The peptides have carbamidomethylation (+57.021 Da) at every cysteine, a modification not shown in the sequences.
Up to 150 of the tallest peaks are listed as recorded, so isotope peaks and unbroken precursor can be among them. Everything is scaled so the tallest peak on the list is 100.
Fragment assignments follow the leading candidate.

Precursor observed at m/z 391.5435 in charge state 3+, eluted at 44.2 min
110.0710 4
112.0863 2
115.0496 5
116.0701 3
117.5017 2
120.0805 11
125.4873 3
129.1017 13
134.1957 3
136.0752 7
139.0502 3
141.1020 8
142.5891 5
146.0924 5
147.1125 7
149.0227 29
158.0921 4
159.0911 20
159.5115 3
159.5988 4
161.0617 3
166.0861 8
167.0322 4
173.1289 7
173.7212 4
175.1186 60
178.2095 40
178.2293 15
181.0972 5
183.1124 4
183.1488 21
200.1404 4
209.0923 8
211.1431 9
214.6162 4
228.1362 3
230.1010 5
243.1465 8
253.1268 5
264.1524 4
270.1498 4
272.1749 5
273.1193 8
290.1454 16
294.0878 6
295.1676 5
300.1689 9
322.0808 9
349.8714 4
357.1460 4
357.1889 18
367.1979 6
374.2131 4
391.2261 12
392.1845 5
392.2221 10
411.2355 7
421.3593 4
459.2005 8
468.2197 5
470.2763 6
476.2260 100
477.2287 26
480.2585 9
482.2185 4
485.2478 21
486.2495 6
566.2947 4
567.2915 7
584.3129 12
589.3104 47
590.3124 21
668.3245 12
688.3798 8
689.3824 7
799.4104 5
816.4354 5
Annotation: y_1 +R (175.1186), y_2 +D (290.1454), y_3 +W (476.2260), y_4 +L (589.3104), y_5 +V (688.3798), y_6 +Q (816.4354), b_2 +NK(+114.04) (357.1889), b_3 +Q (485.2478), b_4 +V (584.3129), y_1-NH3 (158.0921), y_2-NH3 (273.1193), y_3-NH3 (459.2005), y_3-NH3++ (230.1010), y_6-NH3 (799.4104), b_3-NH3 (468.2197), b_4-NH3 (567.2915), internal QV-CO (200.1404), internal QV (228.1362), internal LW-CO (272.1749), internal LW (300.1689), internal K(+114.04)QV (470.2763), Imm-R-NH3 (112.0863), Imm-W (159.0911), y_3 isotope (477.2287), b_3 isotope (486.2495), y_4 isotope (590.3124), y_5 isotope (689.3824)
Candidate: NK(+114.04)QVLWDR [almost certain]
PTMs: a diglycine remnant of ubiquitin on K2 | Formula: C51H81N17O15 | Theoretical neutral mass: 1171.6098 Da | Share of listed intensity explained: 54% | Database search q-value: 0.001 | Protein match: Signal transducer and activator of transcription 1-alpha/beta (STAT1, P42224) | Measured neutral mass: 1171.609 Da | Residues the ladder does not order: N1-K2

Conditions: The sample analysed here came from Homo sapiens. Sample details: strain: HEK293T; material: cells; genotype: mysterin RING finger mutant (H4014N) overexpression; extract: K-ε-GG ubiquitin remnant peptide enrichment. Cleavage enzyme: trypsin. Spectra were recorded on Orbitrap Fusion Lumos using HCD fragmentation.